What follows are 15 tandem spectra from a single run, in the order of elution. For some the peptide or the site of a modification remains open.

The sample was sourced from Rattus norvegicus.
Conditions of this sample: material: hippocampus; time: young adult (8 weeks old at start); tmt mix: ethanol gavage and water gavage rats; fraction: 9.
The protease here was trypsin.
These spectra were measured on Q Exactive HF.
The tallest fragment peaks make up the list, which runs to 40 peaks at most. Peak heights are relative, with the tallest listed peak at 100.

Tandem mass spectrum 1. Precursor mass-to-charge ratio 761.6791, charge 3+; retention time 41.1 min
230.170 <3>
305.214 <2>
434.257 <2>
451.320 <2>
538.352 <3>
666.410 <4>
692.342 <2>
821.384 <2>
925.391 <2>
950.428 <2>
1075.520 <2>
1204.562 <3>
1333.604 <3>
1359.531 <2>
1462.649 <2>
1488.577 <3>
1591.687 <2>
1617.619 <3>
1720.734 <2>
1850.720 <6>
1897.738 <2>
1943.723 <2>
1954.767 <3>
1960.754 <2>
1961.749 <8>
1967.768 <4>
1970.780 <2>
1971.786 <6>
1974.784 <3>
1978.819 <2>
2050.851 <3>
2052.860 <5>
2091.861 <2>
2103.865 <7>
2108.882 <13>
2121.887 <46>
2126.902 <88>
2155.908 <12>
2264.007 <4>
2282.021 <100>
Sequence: unidentified
Observed mass: 2282.015 Da

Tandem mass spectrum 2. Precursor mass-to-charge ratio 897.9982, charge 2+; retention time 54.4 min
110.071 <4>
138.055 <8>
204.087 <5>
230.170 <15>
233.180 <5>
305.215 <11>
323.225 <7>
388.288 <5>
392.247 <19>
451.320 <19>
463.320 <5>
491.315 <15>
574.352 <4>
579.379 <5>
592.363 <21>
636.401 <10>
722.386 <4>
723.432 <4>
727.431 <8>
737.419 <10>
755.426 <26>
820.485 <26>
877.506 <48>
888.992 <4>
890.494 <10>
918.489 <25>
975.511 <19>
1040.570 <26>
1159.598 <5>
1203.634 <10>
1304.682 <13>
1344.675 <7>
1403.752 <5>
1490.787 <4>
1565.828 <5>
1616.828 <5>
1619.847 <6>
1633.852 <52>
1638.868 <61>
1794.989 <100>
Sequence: [TMTpro]-SVTYYGPSGQK[TMTpro]
Reliability: 0.99
Precursor error: +0.5 ppm
Matched intensity: 71%
Bond coverage: 10 of 10
From protein: CD166 antigen (Alcam, O35112)
Observed mass: 1793.982 Da
Order not fixed by the main ion series: none
Identified fragments: 305.215: tag ion; 392.247: b1; 451.320: y1; 463.320: a2; 491.315: b2; 574.352: b3-H2O; 579.379: y2; 592.363: b3; 636.401: y3; 723.432: y4; 727.431: a4; 737.419: b4-H2O; 755.426: b4; 820.485: y5; 877.506: y6; 888.992: parent-H2O^2; 890.494: a5; 918.489: b5; 975.511: b6; 1040.570: y7; 1159.598: b8; 1203.634: y8; 1304.682: y9; 1344.675: b10; 1403.752: y10; 1794.989: parent

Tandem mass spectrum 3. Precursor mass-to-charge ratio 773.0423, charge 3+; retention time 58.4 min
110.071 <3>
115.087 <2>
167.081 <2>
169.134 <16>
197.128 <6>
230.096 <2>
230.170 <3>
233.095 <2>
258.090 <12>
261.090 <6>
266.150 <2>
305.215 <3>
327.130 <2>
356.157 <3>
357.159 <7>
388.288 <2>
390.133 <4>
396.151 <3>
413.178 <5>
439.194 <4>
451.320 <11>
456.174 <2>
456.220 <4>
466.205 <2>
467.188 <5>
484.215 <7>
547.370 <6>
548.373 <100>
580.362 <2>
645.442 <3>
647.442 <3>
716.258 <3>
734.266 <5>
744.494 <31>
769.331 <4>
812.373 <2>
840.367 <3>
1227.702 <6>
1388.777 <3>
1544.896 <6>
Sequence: MEEESGAPC[Carbamidomethyl]VPSGNGAPVPK[TMTpro]
Reliability: 0.90
Precursor error: -0.0 ppm
Matched intensity: 78%
Bond coverage: 8 of 19
From protein: Heterogeneous nuclear ribonucleoprotein M (Hnrnpm, Q62826)
Observed mass: 2316.105 Da
Order not fixed by the main ion series: M1-E2, E4-A7, P8-V10, P11-A16
Identified fragments: 169.134: internal-VP-CO; 197.128: internal-VP; 230.096: internal-PC[Carbamidomethyl]-CO; 233.095: a2; 258.090: internal-PC[Carbamidomethyl]; 261.090: b2; 305.215: tag ion; 356.157: internal-PSGN; 357.159: internal-PC[Carbamidomethyl]V; 390.133: b3; 413.178: internal-PSGNG; 451.320: y1; 484.215: internal-PSGNGA; 548.373: y2; 647.442: y3; 716.258: b7-H2O; 734.266: b7; 744.494: y4; 1227.702: y10

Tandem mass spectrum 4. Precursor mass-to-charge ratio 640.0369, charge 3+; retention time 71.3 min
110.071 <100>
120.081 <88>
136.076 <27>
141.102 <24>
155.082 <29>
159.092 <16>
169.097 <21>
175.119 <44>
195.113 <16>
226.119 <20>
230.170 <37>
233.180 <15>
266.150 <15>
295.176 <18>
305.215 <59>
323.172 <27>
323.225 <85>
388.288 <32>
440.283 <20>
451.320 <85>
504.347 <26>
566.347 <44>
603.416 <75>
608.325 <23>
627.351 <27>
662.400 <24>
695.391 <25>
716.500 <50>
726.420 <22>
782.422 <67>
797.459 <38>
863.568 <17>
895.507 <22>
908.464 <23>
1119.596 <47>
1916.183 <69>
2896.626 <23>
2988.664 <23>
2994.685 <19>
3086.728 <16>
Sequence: K[TMTpro]AVLFC[Carbamidomethyl]LSEDK[TMTpro]
Reliability: 0.95
Precursor error: -0.1 ppm
Matched intensity: 38%
Bond coverage: 9 of 10
Observed mass: 1917.089 Da
Order not fixed by the main ion series: K1-A2
Identified fragments: 120.081: Imm-F; 305.215: tag ion; 451.320: y1; 504.347: b2; 566.347: y2; 603.416: b3; 695.391: y3; 716.500: b4; 782.422: y4; 863.568: b5; 895.507: y5

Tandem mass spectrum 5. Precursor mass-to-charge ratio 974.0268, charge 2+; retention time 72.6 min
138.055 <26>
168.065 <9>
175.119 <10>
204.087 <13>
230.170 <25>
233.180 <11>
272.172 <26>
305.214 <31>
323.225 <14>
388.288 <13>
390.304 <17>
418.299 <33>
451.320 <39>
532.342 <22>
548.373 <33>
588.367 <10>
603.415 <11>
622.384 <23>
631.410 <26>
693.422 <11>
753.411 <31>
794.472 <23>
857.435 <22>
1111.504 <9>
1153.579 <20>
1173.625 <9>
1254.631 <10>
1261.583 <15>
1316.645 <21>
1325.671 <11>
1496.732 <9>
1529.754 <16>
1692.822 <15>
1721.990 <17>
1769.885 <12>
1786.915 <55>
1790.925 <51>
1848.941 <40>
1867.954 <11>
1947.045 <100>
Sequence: [TMTpro]-INVYYN[Ammonia-loss]EAAGNK[TMTpro]
Reliability: 0.70
Observed mass: 1946.039 Da
Identified fragments: 305.214: tag ion; 390.304: a1; 418.299: b1; 451.320: y1; 532.342: b2; 603.415: a3; 622.384: y3; 631.410: b3; 693.422: y4; 794.472: b4; 1153.579: y8; 1254.631: b8; 1316.645: y9; 1325.671: b9; 1496.732: b11; 1529.754: y11; 1947.045: parent

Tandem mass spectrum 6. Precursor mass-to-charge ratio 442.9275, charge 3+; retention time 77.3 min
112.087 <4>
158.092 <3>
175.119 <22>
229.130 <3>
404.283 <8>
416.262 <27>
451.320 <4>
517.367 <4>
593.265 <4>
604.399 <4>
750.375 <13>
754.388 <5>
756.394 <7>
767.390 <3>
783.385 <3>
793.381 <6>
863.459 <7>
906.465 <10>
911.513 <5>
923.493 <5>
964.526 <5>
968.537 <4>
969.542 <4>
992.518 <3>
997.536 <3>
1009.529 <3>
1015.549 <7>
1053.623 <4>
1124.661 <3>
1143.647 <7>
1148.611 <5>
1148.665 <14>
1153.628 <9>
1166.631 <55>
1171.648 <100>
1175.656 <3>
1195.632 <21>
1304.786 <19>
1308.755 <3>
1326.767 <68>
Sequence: [TMTpro]-VLSIGDGIAR, carrying a sodium ion in place of a proton (+21.982 Da) at an undetermined site
Reliability: 0.90
Observed mass: 1325.761 Da
Identified fragments: 112.087: Imm-R-NH3; 158.092: y1-NH3; 175.119: y1; 229.130: y2-NH3; 404.283: b1; 416.262: y4; 517.367: b2; 593.265: y6-NH3; 604.399: b3; 793.381: y8-NH3; 906.465: y9-NH3; 911.513: b6; 923.493: y9; 968.537: b7; 969.542: b7 isotope; 1326.767: parent

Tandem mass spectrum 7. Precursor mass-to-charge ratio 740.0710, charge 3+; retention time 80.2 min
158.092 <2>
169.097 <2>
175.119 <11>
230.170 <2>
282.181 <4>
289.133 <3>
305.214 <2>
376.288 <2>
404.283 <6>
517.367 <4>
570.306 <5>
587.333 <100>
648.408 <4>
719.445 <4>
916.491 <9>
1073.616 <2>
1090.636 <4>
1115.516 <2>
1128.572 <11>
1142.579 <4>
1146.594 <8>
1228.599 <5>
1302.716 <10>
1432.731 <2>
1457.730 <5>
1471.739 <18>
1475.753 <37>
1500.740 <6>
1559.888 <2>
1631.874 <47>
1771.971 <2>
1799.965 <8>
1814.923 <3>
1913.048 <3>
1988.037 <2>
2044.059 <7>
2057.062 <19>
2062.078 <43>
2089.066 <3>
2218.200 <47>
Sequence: [TMTpro]-VLMATNRPDTLDPALMR
Reliability: 0.99
Precursor error: -1.0 ppm
Matched intensity: 64%
Bond coverage: 10 of 16
From protein: 26S proteasome regulatory subunit 7 (Psmc2, Q63347)
Observed mass: 2217.191 Da
Order not fixed by the main ion series: T5-R7, P8-D9, T10-D12, P13-A14
Identified fragments: 158.092: y1-NH3; 169.097: internal-PA; 175.119: y1; 282.181: internal-PAL; 289.133: y2-NH3; 305.214: tag ion; 376.288: a1; 404.283: b1; 517.367: b2; 570.306: y5-NH3; 587.333: y5; 648.408: b3; 719.445: b4; 916.491: y8; 1073.616: b7-NH3; 1090.636: b7; 1128.572: y10; 1302.716: b9; 1631.874: b12; 1771.971: a14; 1799.965: b14; 1814.923: y16; 1913.048: b15; 2218.200: parent

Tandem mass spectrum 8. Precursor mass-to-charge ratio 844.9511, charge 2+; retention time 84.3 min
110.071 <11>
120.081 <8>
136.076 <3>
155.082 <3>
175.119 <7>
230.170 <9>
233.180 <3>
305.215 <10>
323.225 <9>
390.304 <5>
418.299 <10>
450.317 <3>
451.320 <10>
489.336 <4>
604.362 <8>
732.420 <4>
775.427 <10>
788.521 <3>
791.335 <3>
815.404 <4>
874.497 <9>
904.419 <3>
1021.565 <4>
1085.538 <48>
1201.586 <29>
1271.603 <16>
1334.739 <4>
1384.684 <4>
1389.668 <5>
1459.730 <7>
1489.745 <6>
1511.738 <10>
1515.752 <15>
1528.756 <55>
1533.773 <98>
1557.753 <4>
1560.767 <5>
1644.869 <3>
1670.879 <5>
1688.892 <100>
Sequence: [TMTpro]-LADGNVFTTGFSR
Reliability: 0.99
Precursor error: +1.3 ppm
Matched intensity: 44%
Bond coverage: 7 of 12
From protein: Coronin (Coro1c, A6J220)
Observed mass: 1687.888 Da
Order not fixed by the main ion series: G4-N5, T8-S12
Identified fragments: 120.081: Imm-F; 175.119: y1; 305.215: tag ion; 390.304: a1; 418.299: b1; 489.336: b2; 604.362: b3; 775.427: b5; 815.404: y7; 874.497: b6; 1021.565: b7; 1085.538: y10; 1271.603: y12; 1688.892: parent

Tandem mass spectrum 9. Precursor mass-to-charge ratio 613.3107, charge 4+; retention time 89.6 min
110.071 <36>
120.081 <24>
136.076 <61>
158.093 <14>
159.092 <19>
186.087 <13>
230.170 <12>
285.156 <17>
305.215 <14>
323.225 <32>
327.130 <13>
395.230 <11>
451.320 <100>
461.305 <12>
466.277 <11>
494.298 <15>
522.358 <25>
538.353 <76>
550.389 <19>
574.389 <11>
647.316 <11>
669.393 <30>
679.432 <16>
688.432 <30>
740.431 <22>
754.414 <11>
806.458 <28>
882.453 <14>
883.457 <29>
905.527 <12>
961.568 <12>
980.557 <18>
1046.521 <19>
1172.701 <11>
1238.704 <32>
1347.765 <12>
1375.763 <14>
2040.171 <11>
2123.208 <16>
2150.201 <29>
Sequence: NAVSQFVSSM[Oxidation]SASADVLAMSK[TMTpro]
Reliability: 0.90
Precursor error: -0.7 ppm
Matched intensity: 35%
Bond coverage: 7 of 20
From protein: Cytochrome b-c1 complex subunit Rieske, mitochondrial (Uqcrfs1, P20788)
Observed mass: 2449.214 Da
Order not fixed by the main ion series: N1-A2, S4-F6, V7-L17
Identified fragments: 120.081: Imm-F; 158.093: a2; 186.087: b2; 285.156: b3; 305.215: tag ion; 451.320: y1; 538.353: y2; 647.316: b6; 669.393: y3; 740.431: y4

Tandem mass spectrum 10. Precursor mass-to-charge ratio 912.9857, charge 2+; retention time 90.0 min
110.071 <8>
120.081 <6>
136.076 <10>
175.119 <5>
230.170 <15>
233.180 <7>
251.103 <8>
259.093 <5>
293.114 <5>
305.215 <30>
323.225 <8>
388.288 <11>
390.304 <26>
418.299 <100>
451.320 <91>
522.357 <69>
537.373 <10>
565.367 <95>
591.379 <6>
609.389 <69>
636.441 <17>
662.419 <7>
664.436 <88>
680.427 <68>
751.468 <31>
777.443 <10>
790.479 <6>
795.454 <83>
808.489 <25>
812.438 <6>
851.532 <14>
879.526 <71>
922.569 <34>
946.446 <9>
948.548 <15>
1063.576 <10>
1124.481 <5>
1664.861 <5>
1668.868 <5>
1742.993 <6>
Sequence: [TMTpro]-LFVSGAC[Trioxidation]DASAK[TMTpro]
Reliability: 0.90
Precursor error: -0.9 ppm
Matched intensity: 85%
Bond coverage: 11 of 11
From protein: Guanine nucleotide-binding protein G(I)/G(S)/G(T) subunit beta-1 (Gnb1, P54311)
Observed mass: 1823.957 Da
Order not fixed by the main ion series: none
Identified fragments: 120.081: Imm-F; 305.215: tag ion; 390.304: a1; 418.299: b1; 451.320: y1; 522.357: y2; 537.373: a2; 565.367: b2; 591.379: y3-H2O; 609.389: y3; 636.441: a3; 662.419: y4-H2O; 664.436: b3; 680.427: y4; 751.468: b4; 777.443: y5-H2O; 790.479: b5-H2O; 795.454: y5; 808.489: b5; 851.532: a6; 879.526: b6; 946.446: y6

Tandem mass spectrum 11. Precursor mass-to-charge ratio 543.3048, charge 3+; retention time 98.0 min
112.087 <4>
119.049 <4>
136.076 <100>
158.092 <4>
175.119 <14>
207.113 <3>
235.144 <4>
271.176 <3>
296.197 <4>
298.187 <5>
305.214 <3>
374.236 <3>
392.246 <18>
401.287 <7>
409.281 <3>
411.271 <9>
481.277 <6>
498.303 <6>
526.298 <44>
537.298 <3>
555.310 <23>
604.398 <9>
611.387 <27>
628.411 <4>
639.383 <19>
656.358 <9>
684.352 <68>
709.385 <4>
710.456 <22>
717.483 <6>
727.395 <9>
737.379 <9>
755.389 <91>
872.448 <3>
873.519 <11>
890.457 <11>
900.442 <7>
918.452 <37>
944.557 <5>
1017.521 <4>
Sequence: [TMTpro]-SYEAYVLN[Ammonia-loss]IIR
Reliability: 0.75
Observed mass: 1626.893 Da
Identified fragments: 112.087: Imm-R-NH3; 136.076: Imm-Y; 158.092: y1-NH3; 175.119: y1; 271.176: y2-NH3; 305.214: tag ion; 392.246: b1; 401.287: y3; 481.277: y4-NH3; 498.303: y4; 537.298: y9^2; 555.310: b2; 611.387: y5; 656.358: a3; 684.352: b3; 710.456: y6; 727.395: a4; 737.379: b4-H2O; 755.389: b4; 873.519: y7; 890.457: a5; 900.442: b5-H2O; 918.452: b5; 944.557: y8; 1017.521: b6

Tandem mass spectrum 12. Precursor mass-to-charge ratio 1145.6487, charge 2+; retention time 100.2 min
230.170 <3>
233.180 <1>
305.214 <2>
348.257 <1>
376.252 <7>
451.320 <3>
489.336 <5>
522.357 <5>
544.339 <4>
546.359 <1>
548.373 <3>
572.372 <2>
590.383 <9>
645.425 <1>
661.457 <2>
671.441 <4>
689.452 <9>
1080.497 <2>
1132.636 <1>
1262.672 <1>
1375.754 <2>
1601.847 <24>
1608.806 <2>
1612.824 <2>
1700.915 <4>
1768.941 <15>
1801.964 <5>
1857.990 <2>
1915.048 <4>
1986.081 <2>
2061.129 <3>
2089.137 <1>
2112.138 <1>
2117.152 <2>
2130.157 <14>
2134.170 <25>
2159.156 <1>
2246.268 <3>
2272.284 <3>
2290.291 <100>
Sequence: [TMTpro]-ALTVPELTQQVFDAK[TMTpro] + a sodium ion in place of a proton (+21.982 Da) (site open)
Reliability: 0.90
From protein: Tubulin beta-5 chain (Tubb5, P69897)
Observed mass: 2289.283 Da
Identified fragments: 305.214: tag ion; 348.257: a1; 376.252: b1; 451.320: y1; 489.336: b2; 522.357: y2; 572.372: b3-H2O; 590.383: b3; 661.457: a4; 671.441: b4-H2O; 689.452: b4; 1262.672: y8; 1375.754: y9; 1601.847: y11; 1700.915: y12; 1768.941: b13; 1801.964: y13; 1915.048: y14; 2290.291: parent

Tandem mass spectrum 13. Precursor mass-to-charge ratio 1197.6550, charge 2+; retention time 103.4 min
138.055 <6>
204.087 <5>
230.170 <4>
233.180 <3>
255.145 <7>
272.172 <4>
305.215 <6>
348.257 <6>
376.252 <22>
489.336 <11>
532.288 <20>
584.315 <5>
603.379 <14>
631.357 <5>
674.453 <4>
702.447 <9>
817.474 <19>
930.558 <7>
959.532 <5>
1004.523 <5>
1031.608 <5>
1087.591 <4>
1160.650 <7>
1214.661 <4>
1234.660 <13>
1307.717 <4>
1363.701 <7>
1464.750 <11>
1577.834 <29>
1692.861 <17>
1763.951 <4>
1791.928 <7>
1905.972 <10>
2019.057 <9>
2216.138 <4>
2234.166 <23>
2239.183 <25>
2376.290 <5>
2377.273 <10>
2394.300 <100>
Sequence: [TMTpro]-ALNVDLTEFQTNLVPYPR
Reliability: 0.99
Precursor error: +1.6 ppm
Matched intensity: 79%
Bond coverage: 13 of 17
Observed mass: 2393.295 Da
Order not fixed by the main ion series: T11-L13, P15-Y16, P17-R18
Identified fragments: 255.145: y2-NH3; 272.172: y2; 305.215: tag ion; 348.257: a1; 376.252: b1; 489.336: b2; 532.288: y4; 603.379: b3; 631.357: y5; 674.453: a4; 702.447: b4; 817.474: b5; 930.558: b6; 959.532: y8; 1031.608: b7; 1087.591: y9; 1160.650: b8; 1234.660: y10; 1307.717: b9; 1363.701: y11; 1464.750: y12; 1577.834: y13; 1692.861: y14; 1763.951: b13; 1791.928: y15; 1905.972: y16; 2019.057: y17; 2394.300: parent

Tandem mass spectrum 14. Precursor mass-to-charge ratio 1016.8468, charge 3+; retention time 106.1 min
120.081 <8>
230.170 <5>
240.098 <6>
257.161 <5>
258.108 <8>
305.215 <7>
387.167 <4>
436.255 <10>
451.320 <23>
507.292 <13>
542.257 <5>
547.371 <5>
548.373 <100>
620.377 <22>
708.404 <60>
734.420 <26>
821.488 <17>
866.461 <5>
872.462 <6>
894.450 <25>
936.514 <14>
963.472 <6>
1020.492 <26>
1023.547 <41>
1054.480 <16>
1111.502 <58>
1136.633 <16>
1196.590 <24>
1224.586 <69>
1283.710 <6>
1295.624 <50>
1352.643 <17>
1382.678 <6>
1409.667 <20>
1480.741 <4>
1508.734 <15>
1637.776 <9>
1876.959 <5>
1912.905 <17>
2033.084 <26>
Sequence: [TMTpro]-MALNC[Carbamidomethyl]C[Carbamidomethyl]GIAGGVEQFISDIC[Carbamidomethyl]PK[TMTpro]
Reliability: 0.99
Precursor error: -0.4 ppm
Matched intensity: 88%
Bond coverage: 21 of 21
Observed mass: 3047.519 Da
Order not fixed by the main ion series: none
Identified fragments: 120.081: Imm-F; 240.098: internal-EQ-H2O; 258.108: internal-EQ; 305.215: tag ion; 436.255: b1; 451.320: y1; 507.292: b2; 548.373: y2; 620.377: b3; 708.404: y3; 734.420: b4; 821.488: y4; 866.461: a5; 894.450: b5; 936.514: y5; 1023.547: y6; 1054.480: b6; 1111.502: b7; 1136.633: y7; 1196.590: a8; 1224.586: b8; 1283.710: y8; 1295.624: b9; 1352.643: b10; 1409.667: b11; 1480.741: a12; 1508.734: b12; 1637.776: b13; 1912.905: b15

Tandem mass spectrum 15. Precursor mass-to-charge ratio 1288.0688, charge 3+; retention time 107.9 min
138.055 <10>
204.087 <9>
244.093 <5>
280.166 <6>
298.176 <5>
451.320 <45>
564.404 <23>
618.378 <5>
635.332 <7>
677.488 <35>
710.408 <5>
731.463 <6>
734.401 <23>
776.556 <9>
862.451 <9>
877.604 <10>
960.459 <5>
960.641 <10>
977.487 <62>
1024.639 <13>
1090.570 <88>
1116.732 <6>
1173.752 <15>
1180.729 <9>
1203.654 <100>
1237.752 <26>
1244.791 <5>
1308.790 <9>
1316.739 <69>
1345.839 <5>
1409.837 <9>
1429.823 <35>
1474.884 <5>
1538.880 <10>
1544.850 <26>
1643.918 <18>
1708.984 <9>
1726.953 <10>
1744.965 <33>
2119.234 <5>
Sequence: [TMTpro]-SENVQDLLLLDVTPLSLGIETAGGVM[Oxidation]TPLIK[TMTpro] with an M+1 precursor
Reliability: 0.90
Matched intensity: 76%
Bond coverage: 14 of 30
From protein: Heat shock-related 70 kDa protein 2 (Hspa2, P14659)
Observed mass: 3861.185 Da (M+1 peak)
Order not fixed by the main ion series: S1-N3, P14-P28
Identified fragments: 244.093: internal-EN; 280.166: internal-VTP-H2O; 298.176: internal-VTP; 451.320: y1; 564.404: y2; 635.332: b3; 677.488: y3; 734.401: b4; 862.451: b5; 960.459: b6-NH3; 977.487: b6; 1090.570: b7; 1203.654: b8; 1316.739: b9; 1429.823: b10; 1544.850: b11; 1643.918: b12; 1726.953: b13-H2O; 1744.965: b13